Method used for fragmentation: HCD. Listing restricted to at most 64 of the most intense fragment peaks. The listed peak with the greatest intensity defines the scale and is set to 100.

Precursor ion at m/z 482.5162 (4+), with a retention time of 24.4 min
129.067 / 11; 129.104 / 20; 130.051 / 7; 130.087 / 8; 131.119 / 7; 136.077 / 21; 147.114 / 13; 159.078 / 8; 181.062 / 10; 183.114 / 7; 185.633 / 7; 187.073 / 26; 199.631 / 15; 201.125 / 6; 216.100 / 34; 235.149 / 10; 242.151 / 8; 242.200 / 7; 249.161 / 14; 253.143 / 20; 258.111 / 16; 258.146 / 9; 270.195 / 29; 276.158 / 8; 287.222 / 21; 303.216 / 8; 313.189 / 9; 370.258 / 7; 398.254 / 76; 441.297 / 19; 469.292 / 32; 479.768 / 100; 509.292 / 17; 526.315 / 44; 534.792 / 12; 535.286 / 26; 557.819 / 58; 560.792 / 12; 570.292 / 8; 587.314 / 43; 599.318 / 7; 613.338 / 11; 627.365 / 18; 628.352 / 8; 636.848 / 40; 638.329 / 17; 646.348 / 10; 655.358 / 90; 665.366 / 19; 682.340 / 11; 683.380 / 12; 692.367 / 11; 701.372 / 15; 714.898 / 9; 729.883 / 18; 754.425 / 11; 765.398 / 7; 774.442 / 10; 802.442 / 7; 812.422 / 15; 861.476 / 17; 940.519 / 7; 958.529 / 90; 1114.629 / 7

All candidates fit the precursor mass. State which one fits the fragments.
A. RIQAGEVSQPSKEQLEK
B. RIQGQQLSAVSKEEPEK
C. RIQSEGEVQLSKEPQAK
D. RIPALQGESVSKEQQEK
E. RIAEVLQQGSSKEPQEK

A fits best. Tally of matched b and y ions: 20 for A, 6 for B, 5 for C, 3 for D and 3 for E.

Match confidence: almost certain, 99%
Peak identities: 129.067 internal AG, 129.104 y1-H2O, 130.087 y1-NH3, 147.114 y1, 159.078 internal GE-CO, 187.073 internal GE, 199.631 b3++, 216.100 internal SQ, 235.149 b4++, 242.151 internal IQ, 242.200 a2, 258.111 internal EQ, 258.146 y2-H2O, 270.195 b2, 276.158 y2, 313.189 internal IQA, 370.258 a3, 398.254 b3, 441.297 a4, 469.292 b4, 479.768 y8++, 509.292 b5-NH3, 526.315 b5, 534.792 y9-H2O++, 535.286 y9-NH3++, 570.292 internal PSKEQ, 587.314 y10++, 627.365 a6, 636.848 y11++, 638.329 b6-NH3, 646.348 y5, 655.358 b6, 683.380 internal PSKEQL, 692.367 y12-H2O++, 701.372 y12++, 729.883 y13++, 754.425 b7, 765.398 y14++, 774.442 y6, 861.476 y7, 940.519 y8-H2O, 958.529 y8